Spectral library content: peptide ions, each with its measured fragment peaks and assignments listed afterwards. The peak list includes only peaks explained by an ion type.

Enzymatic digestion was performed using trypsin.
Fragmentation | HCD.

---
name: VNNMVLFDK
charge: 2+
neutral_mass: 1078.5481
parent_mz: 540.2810
msms:
  120.081: 66  # immonium F
  129.103: 100  # y1-H2O
  130.087: 45  # y1-NH3
  147.113: 59  # y1
  185.165: 8  # int. VL-CO
  186.124: 9  # a2
  197.093: 15  # b2-NH3
  213.161: 8  # int. VL
  214.119: 28  # b2
  218.097: 6  # int. NM-CO
  229.094: 15  # int. NN
  246.091: 11  # int. NM
  262.140: 31  # y2
  311.138: 10  # b3-NH3
  328.166: 9  # b3
  345.159: 19  # int. NMV
  360.133: 13  # int. NNM
  376.189: 5  # int. LFD
  409.209: 37  # y3
  442.177: 8  # b4-NH3
  459.203: 11  # b4
  522.293: 41  # y4
  621.363: 21  # y5
  752.405: 13  # y6
  866.448: 18  # y7
  963.468: 6  # y8-NH3
  980.491: 12  # y8
Estimated probability: 0.99

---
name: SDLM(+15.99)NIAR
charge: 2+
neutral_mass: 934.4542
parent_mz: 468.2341
msms:
  112.087: 10  # immonium R-NH3
  158.093: 11  # y1-NH3
  175.072: 31  # a2
  175.119: 77  # y1
  203.067: 32  # b2
  229.128: 9  # y2-NH3
  246.156: 40  # y2
  298.141: 11  # b3-H2O
  316.151: 15  # b3
  335.208: 8  # y6-CH4SO^2
  359.242: 14  # y3
  367.205: 9  # y6^2
  456.257: 11  # y4-NH3
  473.284: 100  # y4
  556.323: 81  # y5-CH4SO
  620.319: 58  # y5
  669.405: 47  # y6-CH4SO
  784.433: 9  # y7-CH4SO
Estimated probability: 0.99

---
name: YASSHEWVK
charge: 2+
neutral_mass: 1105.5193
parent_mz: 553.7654
msms:
  110.072: 8  # immonium H
  129.102: 17  # y1-H2O
  130.087: 17  # y1-NH3
  136.076: 100  # immonium Y
  147.077: 6  # int. SS-CO
  147.113: 23  # y1
  157.061: 3  # int. SS-H2O
  159.078: 2  # int. AS
  159.093: 4  # immonium W
  175.072: 3  # int. SS
  207.113: 46  # a2
  235.108: 17  # b2
  246.183: 6  # y2
  267.109: 3  # int. HE
  312.132: 2  # int. SSH
  349.684: 6  # y5^2
  354.140: 3  # int. SHE
  432.261: 7  # y3
  436.719: 8  # y7^2
  441.175: 12  # int. SSHE
  472.237: 8  # y8^2
  546.232: 3  # b5
  561.305: 8  # y4
  675.274: 5  # b6
  785.396: 6  # y6
  833.355: 2  # a7
  854.423: 2  # y7-H2O
  861.361: 6  # b7
  872.428: 23  # y7
  925.454: 3  # y8-H2O
  943.461: 13  # y8
Estimated probability: 0.99

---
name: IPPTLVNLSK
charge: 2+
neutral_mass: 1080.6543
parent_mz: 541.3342
msms:
  129.103: 37  # y1-H2O
  130.087: 21  # y1-NH3
  147.113: 36  # y1
  183.150: 47  # a2
  211.145: 26  # b2
  234.146: 14  # y2
  294.182: 7  # int. PTL-H2O
  312.193: 10  # int. PTL
  327.205: 7  # int. LVN
  411.262: 8  # int. PTLV
  436.266: 40  # y8^2
  461.273: 17  # y4
  475.790: 7  # y9-H2O^2
  484.794: 100  # y9^2
  525.303: 9  # int. PTLVN
  560.342: 15  # y5
  622.356: 10  # int. PPTLVN
  638.391: 10  # int. PTLVNL
  673.428: 15  # y6
  735.444: 8  # b7
  774.474: 20  # y7
  871.528: 98  # y8
  968.582: 11  # y9
Estimated probability: 0.99

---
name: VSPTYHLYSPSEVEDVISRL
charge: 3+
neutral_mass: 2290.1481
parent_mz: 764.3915
msms:
  110.072: 45  # immonium H
  136.076: 36  # immonium Y
  159.114: 42  # a2
  187.108: 35  # b2
  344.144: 14  # int. VED
  375.237: 33  # y3
  488.321: 58  # y4
  587.387: 43  # y5
  612.318: 22  # int. PTYHL
  702.418: 79  # y6
  798.411: 16  # b7
  831.461: 100  # y7
  930.534: 36  # y8
  961.487: 16  # b8
  1048.514: 20  # b9
  1059.579: 16  # y9
  1146.604: 17  # y10
  1243.652: 20  # y11
  1361.640: 16  # b12
Estimated probability: 0.99

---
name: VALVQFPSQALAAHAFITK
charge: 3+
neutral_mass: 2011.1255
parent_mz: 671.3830
msms:
  110.072: 13  # immonium H
  120.081: 34  # immonium F
  129.103: 24  # y1-H2O
  130.087: 12  # y1-NH3
  143.118: 41  # a2
  147.113: 25  # y1
  157.097: 9  # int. PS-CO
  157.134: 10  # int. AL-CO
  171.113: 100  # b2
  185.093: 9  # int. PS
  185.129: 14  # int. AL
  185.165: 31  # int. LV-CO
  213.161: 15  # int. LV
  228.135: 43  # int. VQ
  248.140: 21  # int. QF-CO
  276.134: 11  # int. QF
  284.198: 73  # b3
  295.141: 14  # int. PSQ-H2O
  313.151: 18  # int. PSQ
  341.219: 15  # int. LVQ
  361.247: 8  # y3
  384.188: 20  # int. PSQA
  508.317: 11  # y4
  579.352: 11  # y5
  629.356: 9  # y12^2
  677.880: 41  # y13^2
  716.412: 23  # y6
  751.413: 21  # y14^2
  787.449: 23  # y7
  806.934: 8  # y15-NH3^2
  807.434: 10  # y15-NH3^2+i
  858.488: 34  # y8
  971.569: 28  # y9
  1042.607: 30  # y10
  1257.695: 15  # y12
  1354.751: 40  # y13
Estimated probability: 0.99